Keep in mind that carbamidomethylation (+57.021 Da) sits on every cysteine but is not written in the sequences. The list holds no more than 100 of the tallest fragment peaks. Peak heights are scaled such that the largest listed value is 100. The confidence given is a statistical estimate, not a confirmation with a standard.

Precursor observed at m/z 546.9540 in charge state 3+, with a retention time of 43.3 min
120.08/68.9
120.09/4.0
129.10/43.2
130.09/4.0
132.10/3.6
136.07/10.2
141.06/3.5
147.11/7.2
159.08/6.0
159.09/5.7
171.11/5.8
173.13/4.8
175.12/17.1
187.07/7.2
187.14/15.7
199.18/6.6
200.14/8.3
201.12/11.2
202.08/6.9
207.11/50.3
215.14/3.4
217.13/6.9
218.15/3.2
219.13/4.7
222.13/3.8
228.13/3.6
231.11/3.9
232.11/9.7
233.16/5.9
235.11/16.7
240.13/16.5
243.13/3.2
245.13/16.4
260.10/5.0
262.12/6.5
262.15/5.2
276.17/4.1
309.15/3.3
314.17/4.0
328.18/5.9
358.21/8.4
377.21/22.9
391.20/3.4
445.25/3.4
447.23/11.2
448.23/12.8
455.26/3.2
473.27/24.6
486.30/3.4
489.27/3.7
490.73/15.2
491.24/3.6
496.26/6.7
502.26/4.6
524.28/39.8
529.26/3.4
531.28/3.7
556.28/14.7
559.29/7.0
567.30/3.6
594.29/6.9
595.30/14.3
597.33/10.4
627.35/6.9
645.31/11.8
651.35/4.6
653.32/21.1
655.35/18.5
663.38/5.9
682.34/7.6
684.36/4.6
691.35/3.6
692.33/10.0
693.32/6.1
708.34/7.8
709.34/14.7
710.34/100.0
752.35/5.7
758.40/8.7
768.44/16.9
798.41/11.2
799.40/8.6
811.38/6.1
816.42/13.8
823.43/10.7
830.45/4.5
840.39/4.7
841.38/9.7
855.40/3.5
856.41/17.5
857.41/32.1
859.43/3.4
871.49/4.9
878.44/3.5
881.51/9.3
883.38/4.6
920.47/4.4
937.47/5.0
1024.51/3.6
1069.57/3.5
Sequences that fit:
* EKPFISNLGEFTTR [0.99]
Elemental formula: C74H115N19O23; Explained intensity: 38%; Backbone bonds with an ion: 11 of 13; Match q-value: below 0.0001; Organism: Caenorhabditis elegans; Neutral mass: 1637.840 Da; Residues whose order the peaks leave open: E1-K2, P3-F4
Matched peaks: 710.34: y6+, 120.08: Imm-F, 524.28: y4+, 377.21: y3+, 653.32: y5+, 175.12: y1+, 240.13: b2-H2O+, 816.42: b7+, 798.41: b7-H2O+, 823.43: y7+, 597.33: b5-H2O+, 692.33: y6-H2O+, 799.40: b7-NH3+, 358.21: PFI internal, 682.34: b12++, 559.29: PFISN internal, 693.32: y6-NH3+, 937.47: y8+, 502.26: b4+, 276.17: y2+, 1024.51: y9+, 691.35: y12++, 486.30: KPFI internal

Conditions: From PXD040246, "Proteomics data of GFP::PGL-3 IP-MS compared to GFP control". The sample originates from Caenorhabditis elegans. Sample conditions: material: embryos; treatment: heat stress (26 °C); extract: GFP-Trap immunoprecipitation. Peptides were generated by digestion with trypsin. Fragmentation by HCD; spectra measured on Orbitrap Exploris 480.